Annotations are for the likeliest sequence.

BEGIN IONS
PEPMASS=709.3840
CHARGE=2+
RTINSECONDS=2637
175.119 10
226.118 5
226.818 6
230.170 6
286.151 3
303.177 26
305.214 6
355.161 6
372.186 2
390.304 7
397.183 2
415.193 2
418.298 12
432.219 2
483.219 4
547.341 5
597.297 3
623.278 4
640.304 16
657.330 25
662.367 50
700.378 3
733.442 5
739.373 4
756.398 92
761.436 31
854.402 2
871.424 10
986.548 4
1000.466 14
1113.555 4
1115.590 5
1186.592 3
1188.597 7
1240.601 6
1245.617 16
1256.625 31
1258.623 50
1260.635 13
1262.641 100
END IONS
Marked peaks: 175.119 [y1 +R] | 303.177 [y2 +Q] | 432.219 [y3 +E] | 657.330 [y5 +PQ] | 756.398 [y6 +V] | 871.424 [y7 +D] | 1000.466 [y8 +E] | 418.298 [b1 +[+304.2071]-I] | 547.341 [b2 +E] | 662.367 [b3 +D] | 761.436 [b4 +V] | 986.548 [b6 +PQ] | 1115.590 [b7 +E] | 286.151 [y2-NH3] | 415.193 [y3-NH3] | 640.304 [y5-NH3] | 739.373 [y6-NH3] | 854.402 [y7-NH3] | 390.304 [a1] | 733.442 [a4] | 700.378 [precursor-H2O^2] | 226.118 [internal PQ] | 355.161 [internal PQE] | 483.219 [internal PQEQ] | 305.214 [whole tag]
Putative peptide: [+304.2071]-IEDVPQEQR
How sure: 99%
Alternatives: n/a
Theoretical neutral mass: 1416.7533 Da | Mass error: +0.1 ppm | Bonds covered: 7 of 8 | Precursor neutral mass: 1416.753 Da | Stretches of unproven order: P5-Q6

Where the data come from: Peptides were generated by digestion with trypsin. Acquisition instrument: Orbitrap Fusion Lumos.